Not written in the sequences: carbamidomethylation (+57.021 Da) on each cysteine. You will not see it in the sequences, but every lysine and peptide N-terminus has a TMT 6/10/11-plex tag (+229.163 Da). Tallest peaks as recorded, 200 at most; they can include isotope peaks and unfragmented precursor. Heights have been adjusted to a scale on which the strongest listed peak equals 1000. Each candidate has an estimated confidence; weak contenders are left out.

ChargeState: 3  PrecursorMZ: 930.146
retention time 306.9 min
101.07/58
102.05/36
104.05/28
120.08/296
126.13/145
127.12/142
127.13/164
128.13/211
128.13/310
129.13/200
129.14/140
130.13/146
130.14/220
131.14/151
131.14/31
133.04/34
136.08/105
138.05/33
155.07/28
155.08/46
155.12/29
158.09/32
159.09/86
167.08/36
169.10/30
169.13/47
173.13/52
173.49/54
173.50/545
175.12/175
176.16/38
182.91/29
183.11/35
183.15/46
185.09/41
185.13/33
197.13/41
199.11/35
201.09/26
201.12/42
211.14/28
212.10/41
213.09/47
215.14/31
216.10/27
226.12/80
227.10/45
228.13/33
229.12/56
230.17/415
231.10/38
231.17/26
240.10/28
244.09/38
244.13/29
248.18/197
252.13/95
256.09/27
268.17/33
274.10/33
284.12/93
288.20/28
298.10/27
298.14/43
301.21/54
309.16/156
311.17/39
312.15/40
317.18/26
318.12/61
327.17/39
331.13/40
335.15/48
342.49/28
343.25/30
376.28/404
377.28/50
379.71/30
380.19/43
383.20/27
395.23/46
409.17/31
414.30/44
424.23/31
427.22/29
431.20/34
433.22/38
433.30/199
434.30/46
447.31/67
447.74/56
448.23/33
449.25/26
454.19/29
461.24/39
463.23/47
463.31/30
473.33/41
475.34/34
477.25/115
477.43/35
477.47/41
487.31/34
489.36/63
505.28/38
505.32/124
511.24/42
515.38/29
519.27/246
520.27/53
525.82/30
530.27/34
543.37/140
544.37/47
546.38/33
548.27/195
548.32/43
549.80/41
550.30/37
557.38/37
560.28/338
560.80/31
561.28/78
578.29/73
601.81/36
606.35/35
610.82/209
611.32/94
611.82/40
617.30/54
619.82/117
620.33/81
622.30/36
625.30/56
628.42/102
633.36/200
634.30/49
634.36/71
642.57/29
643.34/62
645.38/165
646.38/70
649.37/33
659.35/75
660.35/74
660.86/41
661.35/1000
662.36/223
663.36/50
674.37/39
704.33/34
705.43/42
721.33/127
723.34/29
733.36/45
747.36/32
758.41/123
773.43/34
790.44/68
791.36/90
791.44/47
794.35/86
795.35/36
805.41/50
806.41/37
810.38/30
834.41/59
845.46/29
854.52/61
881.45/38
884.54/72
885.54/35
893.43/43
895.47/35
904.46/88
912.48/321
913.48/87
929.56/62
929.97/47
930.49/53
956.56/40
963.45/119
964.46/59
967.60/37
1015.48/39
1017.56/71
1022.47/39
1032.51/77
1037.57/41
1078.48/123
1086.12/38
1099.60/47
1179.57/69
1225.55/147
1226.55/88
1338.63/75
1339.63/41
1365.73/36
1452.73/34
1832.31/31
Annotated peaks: [(661.35, "b4"), (230.17, "tag ion"), (912.48, "b7"), (128.13, "tag reporter"), (120.08, "Imm-F"), (519.27, "y4"), (662.36, "b4+i"), (130.14, "tag reporter"), (128.13, "tag reporter"), (633.36, "a4"), (129.13, "tag reporter"), (548.27, "b3"), (175.12, "y1"), (127.13, "tag reporter"), (309.16, "internal-PQT-H2O"), (131.14, "tag reporter"), (1225.55, "y10"), (130.13, "tag reporter"), (126.13, "tag reporter"), (127.12, "tag reporter"), (129.14, "tag reporter"), (721.33, "y6"), (758.41, "b5"), (1078.48, "y9"), (963.45, "y8"), (477.25, "internal-PPGPQ"), (252.13, "internal-PPG"), (1226.55, "y10+i"), (913.48, "b7+i"), (1338.63, "y11"), (578.29, "internal-PPGPQT"), (634.36, "a4+i"), (643.34, "b4-H2O"), (318.12, "y2-NH3"), (834.41, "y7"), (964.46, "y8+i"), (101.07, "Imm-Q"), (301.21, "b1"), (520.27, "y4+i"), (663.36, "b4+2i"), (634.30, "y5"), (335.15, "y2"), (395.23, "internal-SLPP"), (380.19, "internal-PGPQ"), (1339.63, "y11+i"), (327.17, "internal-PQT"), (461.24, "b2"), (881.45, "y15-H2O²⁺"), (102.05, "Imm-E"), (431.20, "y3-NH3"), (133.04, "Imm-C(cam)"), (274.10, "internal-SDA"), (158.09, "y1-NH3"), (131.14, "tag reporter"), (256.09, "internal-SDA-H2O"), (231.17, "tag ion+i")]
Peptide: ACSLPPGPQTVLLFDELSDALCR (confidence 0.99)
Explained intensity: 47%
Bond coverage: 16 of 22
Measured neutral mass: 2787.416 Da

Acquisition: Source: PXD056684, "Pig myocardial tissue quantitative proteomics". Origin (species): Sus scrofa domesticus. Sample details: strain: Large White; material: myocardial tissue. The protease used was trypsin. Data were collected with HCD fragmentation on Orbitrap Fusion.